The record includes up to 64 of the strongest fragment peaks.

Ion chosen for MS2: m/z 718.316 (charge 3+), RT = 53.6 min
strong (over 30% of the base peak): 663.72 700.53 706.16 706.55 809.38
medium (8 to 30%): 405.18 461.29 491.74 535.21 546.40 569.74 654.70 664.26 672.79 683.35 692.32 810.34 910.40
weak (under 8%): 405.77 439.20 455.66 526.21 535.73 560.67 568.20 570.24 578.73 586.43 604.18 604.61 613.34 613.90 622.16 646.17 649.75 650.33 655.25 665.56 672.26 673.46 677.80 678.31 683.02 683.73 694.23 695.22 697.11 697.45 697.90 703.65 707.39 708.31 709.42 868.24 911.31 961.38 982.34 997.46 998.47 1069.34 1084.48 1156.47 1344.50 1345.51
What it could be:
1. (tmtpro)-WGC(cam)C(cam)GGSSSTPGSETYR - 0.99
Modified residues: a TMTpro tag on the N-terminus, carbamidomethylation on C3 and carbamidomethylation on C4; Chemical formula: C82[13C]7H134N24[15N]2O32S2; Calculated monoisotopic mass: 2151.9274 Da; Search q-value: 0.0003; Source protein: Zinc carboxypeptidase (KY5_5133c, A0A291QEK4); Precursor neutral mass: 2151.926 Da; Residues the ladder does not order: W1-C3, C4-G6, P11-G12, T15-R17
Peak annotations:
809.38	y7
663.72	b10-H2O++
569.74	b8-H2O++
810.34	y7 iso1
405.18	y7++
491.74	b6++
672.79	b10++
910.40	y8
535.21	b7++
997.46	y9
1344.50	b10
655.25	y5
578.73	b8++
998.47	y9 iso1
708.31	b3
439.20	y3
911.31	y8 iso1
568.20	y4
1345.51	b10 iso1
982.34	b6
455.66	y8++
1084.48	y10
1156.47	b8
586.43	y11++

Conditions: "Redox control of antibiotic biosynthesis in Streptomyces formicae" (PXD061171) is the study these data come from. Biological source: Streptomyces formicae. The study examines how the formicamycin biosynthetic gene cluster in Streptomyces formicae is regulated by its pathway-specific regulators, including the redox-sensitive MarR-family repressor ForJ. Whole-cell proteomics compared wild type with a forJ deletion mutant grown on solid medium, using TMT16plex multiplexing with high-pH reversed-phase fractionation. Digested with trypsin. The mass spectrometer used was Orbitrap Eclipse, with CID as the fragmentation method. Fragment tolerance: 0.5 m/z.